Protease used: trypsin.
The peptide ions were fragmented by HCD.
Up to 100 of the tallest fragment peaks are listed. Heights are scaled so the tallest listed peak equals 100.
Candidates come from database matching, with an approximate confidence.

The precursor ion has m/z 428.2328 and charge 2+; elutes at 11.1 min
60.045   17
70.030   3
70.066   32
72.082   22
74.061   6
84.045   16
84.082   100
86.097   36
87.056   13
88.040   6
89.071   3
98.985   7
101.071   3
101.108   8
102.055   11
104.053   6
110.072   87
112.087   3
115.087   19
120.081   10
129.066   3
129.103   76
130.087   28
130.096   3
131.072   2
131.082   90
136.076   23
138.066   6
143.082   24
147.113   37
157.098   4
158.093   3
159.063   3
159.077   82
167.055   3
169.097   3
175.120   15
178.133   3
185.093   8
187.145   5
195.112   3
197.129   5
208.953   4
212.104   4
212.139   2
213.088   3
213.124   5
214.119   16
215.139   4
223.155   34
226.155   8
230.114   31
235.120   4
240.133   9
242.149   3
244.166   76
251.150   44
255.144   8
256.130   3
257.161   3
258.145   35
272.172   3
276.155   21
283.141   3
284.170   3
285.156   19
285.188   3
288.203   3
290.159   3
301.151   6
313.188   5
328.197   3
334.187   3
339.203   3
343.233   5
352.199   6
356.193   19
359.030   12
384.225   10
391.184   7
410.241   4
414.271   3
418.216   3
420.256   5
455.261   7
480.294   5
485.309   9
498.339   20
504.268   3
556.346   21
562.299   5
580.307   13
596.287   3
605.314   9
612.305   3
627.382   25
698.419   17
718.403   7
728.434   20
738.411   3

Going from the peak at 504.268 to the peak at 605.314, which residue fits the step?
The gap comes to 101.046. The residue that fits is threonine (T), residue mass 101.048.

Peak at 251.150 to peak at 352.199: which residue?
Delta = 101.049; match: threonine (T) (residue mass 101.048).

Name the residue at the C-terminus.
The residue is lysine (K).

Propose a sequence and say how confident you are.
1. HLTIDEK (99%)

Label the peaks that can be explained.
74.061: imm T
84.045: imm E-18
84.082: imm K-17
86.097: imm L/I
88.040: imm D
101.108: imm K
102.055: imm E
110.072: imm H
129.103: y1-18
130.087: y1-17
147.113: y1
223.155: a2
251.150: b2
258.145: y2-18
276.155: y2
334.187: b3-18
352.199: b3
391.184: y3
504.268: y4
562.299: b5-18
580.307: b5
605.314: y5
718.403: y6

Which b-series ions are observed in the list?
b2, b3 and b5.

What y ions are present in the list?
y1, y2, y3, y4, y5 and y6.

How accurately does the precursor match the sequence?
The theoretical m/z is 428.2322, which gives an error of +1.5 ppm.